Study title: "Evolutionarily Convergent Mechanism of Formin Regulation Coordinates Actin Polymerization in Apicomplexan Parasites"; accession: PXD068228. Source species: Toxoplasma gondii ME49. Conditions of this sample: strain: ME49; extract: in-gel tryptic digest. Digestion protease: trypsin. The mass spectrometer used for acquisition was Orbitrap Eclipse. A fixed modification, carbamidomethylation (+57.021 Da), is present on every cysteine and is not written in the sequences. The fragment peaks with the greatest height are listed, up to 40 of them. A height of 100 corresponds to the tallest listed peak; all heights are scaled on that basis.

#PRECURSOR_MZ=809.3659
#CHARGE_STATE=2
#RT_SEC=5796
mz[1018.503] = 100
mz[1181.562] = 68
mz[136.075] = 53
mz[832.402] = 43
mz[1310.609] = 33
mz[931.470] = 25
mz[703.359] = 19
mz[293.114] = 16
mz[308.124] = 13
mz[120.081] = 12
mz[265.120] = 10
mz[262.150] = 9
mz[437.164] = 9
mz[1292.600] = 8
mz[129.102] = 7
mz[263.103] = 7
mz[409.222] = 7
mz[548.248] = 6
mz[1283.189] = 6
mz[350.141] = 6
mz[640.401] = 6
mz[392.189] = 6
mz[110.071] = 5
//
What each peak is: 120.081 = imm(F), 136.075 = imm(Y), 262.150 = y2+, 265.120 = int. YE-CO, 293.114 = int. YE, 308.124 = b3+, 392.189 = y3-NH3+, 409.222 = y3+, 437.164 = b4+, 703.359 = y5+, 832.402 = y6+, 931.470 = y7+, 1018.503 = y8+, 1181.562 = y9+, 1292.600 = y10-H2O+, 1310.609 = y10+
Match: SGYEYSVEFFFSR
How sure: 99%
Mods: none; Molecular formula: C77H100N16O23; Calculated mass: 1616.7147 Da; Share of listed intensity explained: 91%; Backbone bonds with an ion: 8 of 12; Measured neutral mass: 1616.717 Da